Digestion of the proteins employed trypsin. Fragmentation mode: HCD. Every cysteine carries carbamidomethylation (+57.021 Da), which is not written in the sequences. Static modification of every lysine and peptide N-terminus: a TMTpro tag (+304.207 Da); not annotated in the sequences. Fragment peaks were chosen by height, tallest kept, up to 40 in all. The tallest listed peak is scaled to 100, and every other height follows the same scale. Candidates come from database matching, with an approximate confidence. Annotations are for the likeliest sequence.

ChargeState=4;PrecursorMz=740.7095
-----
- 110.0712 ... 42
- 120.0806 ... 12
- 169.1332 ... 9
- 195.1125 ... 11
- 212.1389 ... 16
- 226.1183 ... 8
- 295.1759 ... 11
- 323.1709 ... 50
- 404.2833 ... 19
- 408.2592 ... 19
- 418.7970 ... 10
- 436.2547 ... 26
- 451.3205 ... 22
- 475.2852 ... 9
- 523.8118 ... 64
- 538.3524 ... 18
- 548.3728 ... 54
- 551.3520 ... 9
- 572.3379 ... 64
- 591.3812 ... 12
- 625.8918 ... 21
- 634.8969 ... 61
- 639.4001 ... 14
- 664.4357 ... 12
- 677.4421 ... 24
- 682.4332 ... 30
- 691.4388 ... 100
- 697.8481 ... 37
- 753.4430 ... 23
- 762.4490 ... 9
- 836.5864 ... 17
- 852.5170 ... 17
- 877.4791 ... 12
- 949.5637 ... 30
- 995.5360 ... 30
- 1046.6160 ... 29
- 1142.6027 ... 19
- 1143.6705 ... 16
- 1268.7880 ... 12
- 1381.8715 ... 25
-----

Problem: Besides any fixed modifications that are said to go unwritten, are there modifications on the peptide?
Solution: No, there is none to report.

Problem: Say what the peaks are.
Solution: 451.3205 (y1+), 538.3524 (y2+), 639.4001 (y3+), 753.4430 (y4+), 852.5170 (y5+), 949.5637 (y6+), 475.2852 (y6++), 1046.6160 (y7+), 523.8118 (y7++), 1143.6705 (y8+), 572.3379 (y8++), 404.2833 (b1+), 836.5864 (b2+), 418.7970 (b2++), 591.3812 (b5++), 1268.7880 (b6+), 634.8969 (b6++), 1381.8715 (b7+), 691.4388 (b7++), 625.8918 (b6-H2O++), 682.4332 (b7-H2O++), 195.1125 (internal-PP), 226.1183 (internal-PQ), 323.1709 (internal-PPQ), 436.2547 (internal-LPPQ), 120.0806 (Imm-F)

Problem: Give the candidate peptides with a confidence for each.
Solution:
  VKPTFSLPPQLPPPVNTSK, probability 90%